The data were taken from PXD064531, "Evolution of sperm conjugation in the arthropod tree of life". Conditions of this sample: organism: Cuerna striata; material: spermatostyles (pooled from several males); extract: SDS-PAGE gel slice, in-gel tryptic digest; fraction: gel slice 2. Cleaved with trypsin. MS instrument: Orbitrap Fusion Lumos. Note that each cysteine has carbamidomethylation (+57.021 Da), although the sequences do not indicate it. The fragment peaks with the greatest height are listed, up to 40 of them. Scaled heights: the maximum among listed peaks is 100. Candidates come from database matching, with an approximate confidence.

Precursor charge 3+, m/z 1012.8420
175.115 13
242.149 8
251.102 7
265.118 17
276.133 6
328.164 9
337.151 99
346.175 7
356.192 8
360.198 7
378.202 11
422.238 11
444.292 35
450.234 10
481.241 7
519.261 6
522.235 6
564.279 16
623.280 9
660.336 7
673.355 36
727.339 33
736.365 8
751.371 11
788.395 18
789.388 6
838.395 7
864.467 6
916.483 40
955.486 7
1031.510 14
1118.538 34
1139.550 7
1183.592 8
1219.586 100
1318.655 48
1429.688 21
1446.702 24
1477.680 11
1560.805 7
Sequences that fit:
  (-17.03)-QPQLNYKPFTYNIQLNSDKDSDAVVR, probability 90%
Formula: C135H206N36O44; Precursor mass error: +1.7 ppm; Explained intensity: 49%; Bond coverage: 7 of 25; Source protein: Hemocyanin C-terminal domain-containing protein (g.40488, A0A1B6G827); Position in protein: 6-31; Residues whose order the peaks leave open: Q1-Q3, K7-I13, L15-D22, A23-R26
Peak annotations:
242.15 int(QL)
265.12 int(TY)
328.16 int(PFT-H2O)
337.15 b3
346.18 int(PFT)
356.19 int(QLN)
422.24 a4
444.29 y4
450.23 b4
564.28 b5
623.28 int(PFTYN)
727.34 b6
736.37 int(PFTYNI)
1318.66 y12
1429.69 y13-NH3
1446.70 y13